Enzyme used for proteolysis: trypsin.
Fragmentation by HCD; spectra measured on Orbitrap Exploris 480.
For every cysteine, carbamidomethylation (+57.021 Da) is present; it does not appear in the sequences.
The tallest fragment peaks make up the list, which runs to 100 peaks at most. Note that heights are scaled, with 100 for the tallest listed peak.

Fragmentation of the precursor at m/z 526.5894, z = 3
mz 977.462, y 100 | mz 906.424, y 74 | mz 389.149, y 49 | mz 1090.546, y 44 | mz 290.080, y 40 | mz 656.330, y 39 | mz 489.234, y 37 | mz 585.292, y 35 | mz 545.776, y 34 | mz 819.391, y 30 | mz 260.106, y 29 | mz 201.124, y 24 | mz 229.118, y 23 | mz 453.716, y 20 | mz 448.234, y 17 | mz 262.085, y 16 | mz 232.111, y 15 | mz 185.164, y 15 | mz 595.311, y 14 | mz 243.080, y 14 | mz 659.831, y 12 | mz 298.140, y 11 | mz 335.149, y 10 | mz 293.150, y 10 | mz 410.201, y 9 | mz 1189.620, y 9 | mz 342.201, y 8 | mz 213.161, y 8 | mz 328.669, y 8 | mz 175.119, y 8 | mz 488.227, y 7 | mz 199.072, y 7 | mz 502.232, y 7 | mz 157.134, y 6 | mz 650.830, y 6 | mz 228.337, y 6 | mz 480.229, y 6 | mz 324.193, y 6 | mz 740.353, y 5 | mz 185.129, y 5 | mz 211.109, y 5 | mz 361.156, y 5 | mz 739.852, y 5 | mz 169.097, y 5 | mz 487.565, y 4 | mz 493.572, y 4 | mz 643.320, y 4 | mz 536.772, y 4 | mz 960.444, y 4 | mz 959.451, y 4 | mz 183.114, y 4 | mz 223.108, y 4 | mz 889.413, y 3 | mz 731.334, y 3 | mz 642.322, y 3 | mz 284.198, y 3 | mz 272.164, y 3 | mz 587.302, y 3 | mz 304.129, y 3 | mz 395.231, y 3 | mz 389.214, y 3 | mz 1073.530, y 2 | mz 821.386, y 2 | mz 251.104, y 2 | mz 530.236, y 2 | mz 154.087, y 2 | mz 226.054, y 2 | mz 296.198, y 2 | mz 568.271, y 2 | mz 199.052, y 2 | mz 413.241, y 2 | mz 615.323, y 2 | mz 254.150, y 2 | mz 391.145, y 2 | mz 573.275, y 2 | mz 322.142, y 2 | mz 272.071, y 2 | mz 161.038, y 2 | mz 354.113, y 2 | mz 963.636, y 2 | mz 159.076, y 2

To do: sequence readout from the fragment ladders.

Converting the precursor at m/z 526.5894 (3+) to neutral mass gives 1576.746 Da.

y ladder, read from the C-terminal end, beginning with water plus a proton (19.018):
y1 175.119: +156.101 = R
y2 335.149: +160.030 = C(+57.02)
y3 448.234: +113.085 = L/I
y4 585.292: +137.058 = H
y5 656.330: +71.038 = A
y6 819.391: +163.061 = Y
y7 906.424: +87.033 = S
y8 977.462: +71.038 = A
y9 1090.546: +113.084 = L/I
y10 1189.620: +99.074 = V
From the last y ion up to MH+: 388.13 = a gap (residues unknown)

Starting from a proton (1.007), the b series reads from the N-terminus:
b2 260.106: +259.099 = maybe C(+57.02) + V, or M + Q; order not shown
b3 389.149: +129.043 = E

Reading, N- to C-terminus: <259.099>EVLASYAHLCR (unresolved stretches are given as masses). L = Leu or Ile.

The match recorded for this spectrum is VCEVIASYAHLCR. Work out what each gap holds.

VC[Carbamidomethyl] accounts for the 259.099 gap (calc. 259.099).
Total: 1576.749 Da calculated, 1576.746 Da from the precursor.

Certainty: confident
Fragment ions: {"175.119": "y1", "335.149": "y2", "448.234": "y3", "585.292": "y4", "293.150": "y4 2+", "656.330": "y5", "328.669": "y5 2+", "819.391": "y6", "410.201": "y6 2+", "906.424": "y7", "453.716": "y7 2+", "977.462": "y8", "489.234": "y8 2+", "1090.546": "y9", "545.776": "y9 2+", "1189.620": "y10", "595.311": "y10 2+", "659.831": "y11 2+", "739.852": "y12 2+", "260.106": "b2", "389.149": "b3", "568.271": "y4-NH3", "959.451": "y8-H2O", "960.444": "y8-NH3", "480.229": "y8-H2O 2+", "536.772": "y9-H2O 2+", "650.830": "y11-H2O 2+", "731.334": "y12-NH3 2+", "232.111": "a2", "361.156": "a3", "157.134": "int. IA-CO", "159.076": "int. AS", "185.129": "int. IA", "185.164": "int. VI-CO", "201.124": "int. EV-CO", "211.109": "int. EV-H2O", "213.161": "int. VI", "223.108": "int. SY-CO", "229.118": "int. EV", "251.104": "int. SY", "262.085": "int. CE-CO", "272.071": "int. CE-H2O", "284.198": "int. VIA", "290.080": "int. CE", "304.129": "int. ASY-H2O", "322.142": "int. ASY", "324.193": "int. EVI-H2O", "342.201": "int. EVI", "413.241": "int. EVIA", "502.232": "int. CEVI", "740.353": "y12 2+ 13C"}